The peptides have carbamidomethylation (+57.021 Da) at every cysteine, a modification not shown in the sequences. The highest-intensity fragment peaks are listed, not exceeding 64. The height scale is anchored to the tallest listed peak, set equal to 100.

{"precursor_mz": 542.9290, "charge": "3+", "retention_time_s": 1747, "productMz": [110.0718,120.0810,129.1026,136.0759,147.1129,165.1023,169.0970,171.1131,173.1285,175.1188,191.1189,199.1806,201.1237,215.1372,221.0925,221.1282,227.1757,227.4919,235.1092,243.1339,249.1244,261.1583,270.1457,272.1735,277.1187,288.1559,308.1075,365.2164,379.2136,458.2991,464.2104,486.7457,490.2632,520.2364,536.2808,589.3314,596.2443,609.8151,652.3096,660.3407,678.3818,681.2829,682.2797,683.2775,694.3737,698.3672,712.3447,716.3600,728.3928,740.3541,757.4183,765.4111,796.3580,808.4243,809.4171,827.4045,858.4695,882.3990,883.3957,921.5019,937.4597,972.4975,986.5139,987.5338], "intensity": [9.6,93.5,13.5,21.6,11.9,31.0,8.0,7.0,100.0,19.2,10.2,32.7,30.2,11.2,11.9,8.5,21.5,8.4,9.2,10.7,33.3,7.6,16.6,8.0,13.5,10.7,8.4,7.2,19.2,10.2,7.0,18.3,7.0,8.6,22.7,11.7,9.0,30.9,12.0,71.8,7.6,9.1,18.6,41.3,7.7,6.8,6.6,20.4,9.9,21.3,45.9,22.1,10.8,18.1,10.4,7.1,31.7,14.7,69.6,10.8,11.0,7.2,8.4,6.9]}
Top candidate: FCTFVQEAESRPR
Confidence: 0.99
PTMs: only the fixed ones
Chemical formula: C70H107N21O22S
Calculated monoisotopic mass: 1625.7620 Da
Intensity explained: 26%
Cleavages seen: 7 of 12
Protein: Rho guanine nucleotide exchange factor 1 (ARHGEF1, A0AAA9TE39)
Organism: Bos taurus
Order not fixed by the main ion series: Q6-R11
Fragment assignments: 120.0810 imm(F); 175.1188 y1; 272.1735 y2; 308.1075 b2; 486.7457 y8^2; 536.2808 y9^2; 609.8151 y10^2; 660.3407 y11^2; 698.3672 y6-NH3; 740.3541 y12^2; 827.4045 y7-NH3; 972.4975 y8
Looks chimeric with: YGVSGYPTLK/2 at m/z 542.79, with 147.1129 y1; 221.0925 b2; 458.2991 y4; 464.2104 b5; 678.3818 y6; 765.4111 y7; 921.5019 y9

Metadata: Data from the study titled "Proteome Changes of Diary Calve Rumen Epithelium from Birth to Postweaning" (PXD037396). The biological material was derived from Bos taurus. Sample details: strain: Holstein; material: rumen epithelium. Enzymatic digestion was performed using trypsin. MS2 spectra: HCD, acquired on Q Exactive HF.